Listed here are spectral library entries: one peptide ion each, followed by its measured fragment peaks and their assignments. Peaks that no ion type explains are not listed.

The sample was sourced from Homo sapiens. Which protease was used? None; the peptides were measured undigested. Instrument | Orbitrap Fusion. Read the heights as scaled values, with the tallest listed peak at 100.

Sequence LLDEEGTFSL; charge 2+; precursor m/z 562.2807
BEGIN PEAKS
> 992.465 = 99 (b9)
> 974.456 = 41 (b9-H2O)
> 905.433 = 70 (b8)
> 887.422 = 25 (b8-H2O)
> 877.437 = 7 (a8)
> 758.365 = 26 (b7)
> 740.352 = 15 (b7-H2O)
> 653.321 = 13 (y6)
> 600.294 = 17 (b5)
> 524.277 = 14 (y5)
> 471.249 = 10 (b4)
> 374.122 = 8 (int DEE)
> 366.205 = 9 (y3)
> 342.206 = 12 (b3)
> 227.177 = 14 (b2)
> 219.136 = 82 (y2)
> 201.125 = 9 (y2-H2O)
> 199.182 = 24 (a2)
> 132.103 = 69 (y1)
> 120.082 = 69 (immonium F)
> 86.097 = 100 (immonium L/I)
END PEAKS
Match confidence: very high